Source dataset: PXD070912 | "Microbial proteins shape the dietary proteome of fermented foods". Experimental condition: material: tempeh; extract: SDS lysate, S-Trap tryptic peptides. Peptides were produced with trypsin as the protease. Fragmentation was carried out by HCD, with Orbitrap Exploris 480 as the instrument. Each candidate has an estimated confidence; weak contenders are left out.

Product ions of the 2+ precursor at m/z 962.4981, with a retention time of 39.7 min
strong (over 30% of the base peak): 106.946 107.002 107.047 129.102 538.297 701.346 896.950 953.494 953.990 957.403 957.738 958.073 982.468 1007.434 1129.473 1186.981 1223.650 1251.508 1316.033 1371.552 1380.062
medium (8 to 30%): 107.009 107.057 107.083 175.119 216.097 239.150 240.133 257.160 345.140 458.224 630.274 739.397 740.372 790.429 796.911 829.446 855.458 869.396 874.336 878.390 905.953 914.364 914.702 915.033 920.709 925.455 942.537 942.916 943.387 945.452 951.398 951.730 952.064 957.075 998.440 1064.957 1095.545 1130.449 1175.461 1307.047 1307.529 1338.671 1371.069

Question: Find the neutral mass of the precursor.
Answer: With 1.00728 as the proton mass, (m/z − 1.00728) × 2 = 1922.982 Da.

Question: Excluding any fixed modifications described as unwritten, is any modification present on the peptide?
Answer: Nope.

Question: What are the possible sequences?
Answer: SQELKDKLGGQHRDAEL, confident

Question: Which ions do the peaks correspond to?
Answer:
953.99 prec-17^2+
953.49 prec-18^2+
982.47 y9
1223.65 y11
701.35 b6
896.95 b16^2+
345.14 b3
796.91 b14^2+
1338.67 y12
1095.55 y10
790.43 y14^2+
216.10 b2
829.45 b7
458.22 b4
740.37 y6
739.40 b13^2+
925.46 y8

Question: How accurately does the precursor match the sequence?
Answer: m/z (calc) = 962.4978; error = +0.3 ppm.

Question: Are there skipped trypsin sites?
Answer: The enzyme failed to cut after K5, K7 and R13, giving a count of 3.

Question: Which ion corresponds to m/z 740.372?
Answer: The ion y6 accounts for m/z 740.372: the last 6 residues (HRDAEL), charge 1+.